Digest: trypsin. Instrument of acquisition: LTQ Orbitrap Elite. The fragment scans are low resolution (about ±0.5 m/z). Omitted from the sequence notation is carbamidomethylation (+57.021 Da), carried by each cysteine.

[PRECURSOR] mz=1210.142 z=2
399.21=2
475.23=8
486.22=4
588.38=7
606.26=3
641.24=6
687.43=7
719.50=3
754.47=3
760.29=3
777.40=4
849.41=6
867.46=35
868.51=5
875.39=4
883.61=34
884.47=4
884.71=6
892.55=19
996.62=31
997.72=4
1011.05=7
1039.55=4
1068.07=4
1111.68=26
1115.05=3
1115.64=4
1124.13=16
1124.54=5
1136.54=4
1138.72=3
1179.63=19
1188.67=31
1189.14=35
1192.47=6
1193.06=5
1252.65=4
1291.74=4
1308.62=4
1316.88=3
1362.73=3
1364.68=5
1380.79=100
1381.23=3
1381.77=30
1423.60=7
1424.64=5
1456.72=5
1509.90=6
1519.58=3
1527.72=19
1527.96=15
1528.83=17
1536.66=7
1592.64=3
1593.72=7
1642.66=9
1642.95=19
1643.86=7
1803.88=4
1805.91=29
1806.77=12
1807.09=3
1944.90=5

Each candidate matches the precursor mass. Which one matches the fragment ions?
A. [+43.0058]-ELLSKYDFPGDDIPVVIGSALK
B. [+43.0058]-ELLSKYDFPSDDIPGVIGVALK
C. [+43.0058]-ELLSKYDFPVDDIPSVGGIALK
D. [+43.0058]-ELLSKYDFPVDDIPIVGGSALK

Answer: A

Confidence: 90%
Peak assignments:
b3+	399.21
y5+	475.23
b4+	486.22
y6+	588.38
y7+	687.43
b6-NH3+	760.29
b6+	777.40
b7-NH3+	875.39
y9+	883.61
y9+ 13C	884.47
b7+	892.55
y10+	996.62
y10+ 13C	997.72
y19++	1011.05
b8+	1039.55
y11+	1111.68
y21++	1124.13
b9+	1136.54
b11-NH3+	1291.74
b11+	1308.62
y14-H2O+	1362.73
y14+	1380.79
b12+	1423.60
b12+ 13C	1424.64
y15-H2O+	1509.90
b13-NH3+	1519.58
y15+	1527.72
b13+	1536.66
y16+	1642.95
y16+ 13C	1643.86
a16+	1803.88
y17+	1805.91
y17+ 13C	1806.77
b17+	1944.90